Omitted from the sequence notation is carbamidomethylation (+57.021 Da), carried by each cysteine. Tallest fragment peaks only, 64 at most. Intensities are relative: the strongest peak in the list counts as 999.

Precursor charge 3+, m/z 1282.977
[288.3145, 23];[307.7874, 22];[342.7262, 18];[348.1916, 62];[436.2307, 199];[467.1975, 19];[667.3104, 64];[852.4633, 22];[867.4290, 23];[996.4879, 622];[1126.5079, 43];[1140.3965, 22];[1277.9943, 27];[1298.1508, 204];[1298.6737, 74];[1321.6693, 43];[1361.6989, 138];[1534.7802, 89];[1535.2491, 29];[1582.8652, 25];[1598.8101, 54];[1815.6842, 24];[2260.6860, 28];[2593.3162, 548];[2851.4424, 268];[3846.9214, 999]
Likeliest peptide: SLFFGDLSQMKPGTAEGFTEIRLPLDGFAGIDNFR, probability 90%
Molecular formula: C175H264N44O52S | Explained intensity: 78% | Organism: Nitrososphaera viennensis
Marked peaks: 348.1916: b3; 436.2307: y3; 667.3104: b6; 852.4633: y15++; 867.4290: b8; 996.4879: y9; 1126.5079: b10; 1321.6693: y12; 2593.3162: y24; 2851.4424: b26; 3846.9214: precursor

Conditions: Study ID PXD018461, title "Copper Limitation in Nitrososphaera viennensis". Sample: Nitrososphaera viennensis EN76. Conditions of this sample: strain: EN76; material: cells; treatment: copper limitation (TETA chelator); time: 13 days; extract: TRIzol protein extract. Cleaved with trypsin. What were the spectra measured on? Q Exactive Plus. The peak lists were processed by MaxQuant, which moves fragments of known charge to their 1+ m/z.